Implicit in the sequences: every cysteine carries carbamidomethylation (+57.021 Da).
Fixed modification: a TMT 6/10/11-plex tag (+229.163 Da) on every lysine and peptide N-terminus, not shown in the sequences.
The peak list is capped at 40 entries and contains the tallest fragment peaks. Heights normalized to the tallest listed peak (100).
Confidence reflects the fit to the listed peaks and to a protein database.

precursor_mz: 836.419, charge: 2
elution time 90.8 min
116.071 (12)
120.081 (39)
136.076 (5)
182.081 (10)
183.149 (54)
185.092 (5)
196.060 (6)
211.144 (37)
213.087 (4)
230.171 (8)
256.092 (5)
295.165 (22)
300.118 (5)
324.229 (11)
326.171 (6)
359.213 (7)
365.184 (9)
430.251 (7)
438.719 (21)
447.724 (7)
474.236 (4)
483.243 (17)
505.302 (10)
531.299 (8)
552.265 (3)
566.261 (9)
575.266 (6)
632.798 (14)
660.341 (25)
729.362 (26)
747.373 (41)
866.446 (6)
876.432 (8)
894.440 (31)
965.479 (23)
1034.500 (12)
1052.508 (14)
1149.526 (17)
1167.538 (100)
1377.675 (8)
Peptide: EATESFASDPILY
Conf.: 0.99
Mods: only the fixed ones; Chemical formula: C73[13C]4H115N14[15N]O26; Calculated monoisotopic mass: 1670.8242 Da; Explained intensity: 83%; Backbone bonds with an ion: 11 of 12; Observed mass: 1670.823 Da; Specificity: one end was not made by the enzyme
Peaks accounted for: 182.081 [y1] | 295.165 [y2] | 505.302 [y4] | 359.213 [b1] | 430.251 [b2] | 531.299 [b3] | 660.341 [b4] | 747.373 [b5] | 894.440 [b6] | 965.479 [b7] | 1052.508 [b8] | 1167.538 [b9] | 1377.675 [b11] | 729.362 [b5-H2O] | 876.432 [b6-H2O] | 1034.500 [b8-H2O] | 1149.526 [b9-H2O] | 866.446 [a6] | 183.149 [int PI-CO] | 185.092 [int DP-CO] | 211.144 [int PI] | 213.087 [int DP] | 300.118 [int SDP] | 324.229 [int PIL] | 326.171 [int DPI] | 120.081 [F immonium] | 136.076 [Y immonium] | 230.171 [intact tag]

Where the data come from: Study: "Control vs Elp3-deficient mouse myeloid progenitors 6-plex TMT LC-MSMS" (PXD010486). Material from Mus musculus was analysed. The study asks how loss of the tRNA-modifying Elongator subunit Elp3 changes the proteome of mouse bone marrow myeloid progenitors. Three pooled control (Elp3fl/fl) and three Elp3-deficient (Elp3fl/fl vav-iCre) samples were labelled with TMT 6-plex, combined and analysed together. Conditions of this sample: material: bone marrow myeloid progenitor cells (Lineage- Sca1- Kit+); genotypes mixed: control (Elp3 floxed) and Elp3-deficient (Elp3 floxed vav-iCre), 3 each. Proteolytic enzyme: trypsin. MS/MS acquired on Q Exactive.